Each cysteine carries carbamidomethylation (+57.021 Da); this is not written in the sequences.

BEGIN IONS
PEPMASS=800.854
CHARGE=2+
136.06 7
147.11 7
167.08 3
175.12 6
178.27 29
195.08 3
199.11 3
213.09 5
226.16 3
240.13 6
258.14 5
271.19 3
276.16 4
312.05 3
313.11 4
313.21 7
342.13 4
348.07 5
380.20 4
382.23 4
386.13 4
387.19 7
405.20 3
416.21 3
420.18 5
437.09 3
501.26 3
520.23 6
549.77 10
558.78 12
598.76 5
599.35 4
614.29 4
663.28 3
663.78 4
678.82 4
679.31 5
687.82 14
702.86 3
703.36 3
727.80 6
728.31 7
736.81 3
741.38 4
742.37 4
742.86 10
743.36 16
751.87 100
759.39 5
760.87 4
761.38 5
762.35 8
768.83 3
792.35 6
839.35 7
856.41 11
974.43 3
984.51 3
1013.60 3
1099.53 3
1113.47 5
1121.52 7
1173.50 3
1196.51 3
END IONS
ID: RRS[Phospho]FPDIEDEEK
P(correct): 99%
Annotation: y(1) = 147.11, y(2) = 276.16, y(3) = 405.20, y(4) = 520.23, y(6) = 762.35, y(8) = 974.43, b(2) = 313.21, b(6) = 839.35, b(6)^2+ = 420.18, b(9) = 1196.51, b(9)^2+ = 598.76, b(10)^2+ = 663.28, b(11)^2+ = 727.80, y(2)-H2O = 258.14, y(3)-H2O = 387.19, b(3)-H3PO4 = 382.23, b(6)-H3PO4 = 741.38, b(9)-H3PO4^2+ = 549.77, b(10)-H3PO4^2+ = 614.29, b(11)-H3PO4^2+ = 678.82, prec-H3PO4^2+ = 751.87, prec-NH3^2+ = 792.35, int. PD = 213.09, b(10)^2+ 13C = 663.78, b(11)-H3PO4^2+ 13C = 679.31, b(11)^2+ 13C = 728.31

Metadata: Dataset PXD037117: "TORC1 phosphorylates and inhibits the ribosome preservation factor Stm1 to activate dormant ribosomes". The study's record names Saccharomyces cerevisiae and Homo sapiens. Sample details: extract: phosphopeptides (Fe(III)-IMAC enrichment). The instrument in this experiment was Orbitrap Fusion Lumos.